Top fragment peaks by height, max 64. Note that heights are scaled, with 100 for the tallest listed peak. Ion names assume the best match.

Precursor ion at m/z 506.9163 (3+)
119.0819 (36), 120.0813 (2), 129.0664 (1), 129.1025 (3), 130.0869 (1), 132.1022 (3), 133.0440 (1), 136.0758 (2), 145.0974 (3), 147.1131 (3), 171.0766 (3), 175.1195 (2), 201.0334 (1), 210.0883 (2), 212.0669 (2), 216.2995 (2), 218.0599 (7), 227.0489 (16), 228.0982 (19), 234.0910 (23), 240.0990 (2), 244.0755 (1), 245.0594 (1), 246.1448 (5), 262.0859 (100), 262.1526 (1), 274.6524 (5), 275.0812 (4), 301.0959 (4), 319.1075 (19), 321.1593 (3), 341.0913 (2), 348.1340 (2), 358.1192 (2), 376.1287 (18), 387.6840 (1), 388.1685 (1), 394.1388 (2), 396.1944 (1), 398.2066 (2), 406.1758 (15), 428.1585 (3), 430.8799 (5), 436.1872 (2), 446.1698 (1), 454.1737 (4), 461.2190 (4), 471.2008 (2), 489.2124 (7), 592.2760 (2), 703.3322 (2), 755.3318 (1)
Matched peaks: y1 +R 175.12; y4^2 +AC[Propionamide]K 274.65; y6^2 +QD 396.19; y10^3 430.88; y11^2 +D 703.33; y6-17^2 387.68
Best hit: LDLRDDQDAC[Propionamide]KR
Est. probability: 40%

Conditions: Derived from Ectocarpus siliculosus. Digest: trypsin. Acquisition details: instrument Q Exactive HF-X, fragmentation HCD.